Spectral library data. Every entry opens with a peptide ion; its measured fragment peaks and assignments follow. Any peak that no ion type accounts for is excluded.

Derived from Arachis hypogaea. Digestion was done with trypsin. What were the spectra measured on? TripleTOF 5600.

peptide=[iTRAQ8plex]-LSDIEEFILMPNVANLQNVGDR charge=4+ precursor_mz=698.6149
[175.119,401] "y1"
[330.138,179] "y3-NH3"
[347.172,220] "y3"
[418.290,541] "b1"
[446.232,165] "y4"
[496.247,239] "internal-PNVAN"
[543.261,178] "y5-NH3"
[620.349,999] "b3"
[671.312,199] "y6-NH3"
[688.325,412] "y6"
[862.500,399] "b5"
[915.457,539] "y8"
[986.504,399] "y9"
[991.536,482] "b6"
[1085.568,164] "y10"
[1138.588,279] "b7"
[1199.629,194] "y11"
[1296.678,416] "y12"
P(correct): 0.99

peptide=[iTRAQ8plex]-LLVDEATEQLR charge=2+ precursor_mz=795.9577
[175.122,649] "y1"
[305.213,481] "intact tag"
[390.304,371] "a1"
[418.296,846] "b1"
[531.376,394] "b2"
[717.382,400] "y6"
[745.474,417] "b4"
[846.420,534] "y7"
[961.467,619] "y8"
[1060.531,999] "y9"
[1173.631,819] "y10"
[1175.632,269] "b8"
[1286.682,989] "b9-NH3"
P(correct): 0.99